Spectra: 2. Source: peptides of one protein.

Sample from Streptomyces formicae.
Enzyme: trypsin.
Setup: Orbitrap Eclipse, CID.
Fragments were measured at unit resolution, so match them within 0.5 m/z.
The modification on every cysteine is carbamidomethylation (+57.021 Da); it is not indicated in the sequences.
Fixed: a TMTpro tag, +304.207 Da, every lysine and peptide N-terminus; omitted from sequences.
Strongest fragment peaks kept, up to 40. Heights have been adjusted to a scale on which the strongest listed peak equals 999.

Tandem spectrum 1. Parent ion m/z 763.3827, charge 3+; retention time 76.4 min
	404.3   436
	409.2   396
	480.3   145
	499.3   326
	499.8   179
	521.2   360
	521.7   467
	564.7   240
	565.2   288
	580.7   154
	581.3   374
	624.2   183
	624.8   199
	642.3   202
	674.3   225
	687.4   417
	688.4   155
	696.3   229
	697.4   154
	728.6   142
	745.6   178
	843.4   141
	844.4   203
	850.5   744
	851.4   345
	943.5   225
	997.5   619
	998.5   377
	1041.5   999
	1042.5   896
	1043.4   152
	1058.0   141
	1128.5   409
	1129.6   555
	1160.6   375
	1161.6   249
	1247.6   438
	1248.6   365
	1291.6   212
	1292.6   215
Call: VPGEYFYSPTFDTAPHR
Assignment confidence: 0.99
Peaks accounted for: b1 404.3; y3 409.2; y4 480.3; y9²⁺ 521.7; y10²⁺ 565.2; y5 581.3; b8²⁺ 624.8; b4 687.4; b4 13C 688.4; y6 696.3; y7 843.4; b5 850.5; b5 13C 851.4; b6 997.5; b6 13C 998.5; y9 1041.5; b16²⁺ 1058.0; y10 1128.5; b7 1160.6; b7 13C 1161.6; b8 1247.6; b8 13C 1248.6; y11 1291.6; y11 13C 1292.6

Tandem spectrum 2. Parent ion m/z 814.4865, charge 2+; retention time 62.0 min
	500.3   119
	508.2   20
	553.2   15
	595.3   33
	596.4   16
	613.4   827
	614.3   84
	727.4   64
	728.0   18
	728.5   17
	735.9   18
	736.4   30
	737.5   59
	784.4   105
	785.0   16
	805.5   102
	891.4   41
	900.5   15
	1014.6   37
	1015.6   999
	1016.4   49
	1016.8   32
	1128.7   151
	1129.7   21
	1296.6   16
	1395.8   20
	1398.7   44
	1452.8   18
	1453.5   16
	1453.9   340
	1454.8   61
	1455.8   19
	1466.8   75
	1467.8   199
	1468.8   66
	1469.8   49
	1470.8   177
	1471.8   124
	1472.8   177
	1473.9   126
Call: KYDIPLDR
Assignment confidence: 0.99
Peaks accounted for: y4 500.3; y5-H2O 595.3; y5 613.4; y5 13C 614.3; b7²⁺ 727.4; b1 737.5; precursor-H2O²⁺ 805.5; y7 891.4; b3 1015.6; b3 13C 1016.4; b4 1128.7; b4 13C 1129.7; b7 1453.9; b7 13C 1454.8

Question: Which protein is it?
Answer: N-acetylmuramoyl-L-alanine amidase (KY5_7686c, A0A291QMJ0).

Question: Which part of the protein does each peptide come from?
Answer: KYDIPLDR (395-402), VPGEYFYSPTFDTAPHR (615-631).

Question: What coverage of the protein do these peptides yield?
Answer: 4%, that is 25 of 663 residues.